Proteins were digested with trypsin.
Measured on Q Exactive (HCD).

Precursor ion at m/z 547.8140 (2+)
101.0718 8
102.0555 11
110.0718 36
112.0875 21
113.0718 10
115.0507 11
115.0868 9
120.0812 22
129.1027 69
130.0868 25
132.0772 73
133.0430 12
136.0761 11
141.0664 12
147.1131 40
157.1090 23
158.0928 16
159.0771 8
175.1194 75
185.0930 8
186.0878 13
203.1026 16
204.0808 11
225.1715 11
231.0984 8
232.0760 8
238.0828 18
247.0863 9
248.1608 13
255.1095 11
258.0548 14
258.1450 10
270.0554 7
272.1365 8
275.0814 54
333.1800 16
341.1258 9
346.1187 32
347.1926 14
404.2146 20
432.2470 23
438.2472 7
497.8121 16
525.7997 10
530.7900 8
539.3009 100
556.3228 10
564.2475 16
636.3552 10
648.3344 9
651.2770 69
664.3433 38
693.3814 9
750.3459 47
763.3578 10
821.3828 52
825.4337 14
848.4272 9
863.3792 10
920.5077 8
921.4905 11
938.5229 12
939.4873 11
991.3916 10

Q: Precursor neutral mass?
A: Evaluating 2 × (m/z − 1.00728) gives 1093.613 Da.

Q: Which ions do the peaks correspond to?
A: 175.1194 [y1], 539.3009 [y4], 825.4337 [y7], 938.5229 [y8], 556.3228 [b5], 693.3814 [b6], 347.1926 [b6^2], 920.5077 [b8], 157.1090 [y1-H2O], 158.0928 [y1-NH3], 272.1365 [y2-NH3], 404.2146 [y7-H2O^2], 921.4905 [y8-NH3], 438.2472 [b4-NH3], 110.0718 [immonium H], 112.0875 [immonium R-NH3]

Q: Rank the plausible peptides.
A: RIANTHLNR
Reliability: firm, 99%
Runners-up: nothing close

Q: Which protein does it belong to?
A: Kinesin-like protein KIF23 (KIF23, Q02241, Homo sapiens), residues 288 to 296.